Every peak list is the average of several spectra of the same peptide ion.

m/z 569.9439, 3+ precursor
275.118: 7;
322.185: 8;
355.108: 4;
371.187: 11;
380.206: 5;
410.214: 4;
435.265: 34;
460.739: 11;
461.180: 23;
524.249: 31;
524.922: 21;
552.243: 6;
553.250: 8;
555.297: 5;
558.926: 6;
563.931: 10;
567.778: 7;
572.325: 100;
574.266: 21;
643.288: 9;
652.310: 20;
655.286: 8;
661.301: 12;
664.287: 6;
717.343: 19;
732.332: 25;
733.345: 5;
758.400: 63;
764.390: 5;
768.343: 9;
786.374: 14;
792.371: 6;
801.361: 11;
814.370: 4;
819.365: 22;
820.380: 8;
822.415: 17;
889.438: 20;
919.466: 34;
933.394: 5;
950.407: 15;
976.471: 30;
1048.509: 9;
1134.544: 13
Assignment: HHDALSASMWHLFR [very high, 99%]
Elemental formula: C77H110N24O19S
Order not fixed by the main ion series: D3-A4, F13-R14
Matched peaks: 275.118 b2, 322.185 y2, 371.187 y5-NH3++, 435.265 y3, 461.180 b4, 524.249 y8++, 555.297 y4-NH3, 563.931 p-H2O+++, 567.778 y9++, 572.325 y4, 574.266 b5, 643.288 b6-H2O, 661.301 b6, 717.343 y12++, 732.332 b7, 733.345 b7 isotope, 758.400 y5, 801.361 b8-H2O, 819.365 b8, 820.380 b8 isotope, 889.438 y6, 950.407 b9, 976.471 y7, 1134.544 y9

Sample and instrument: The sample is from Zea mays. For these spectra the fragmentation method was CID.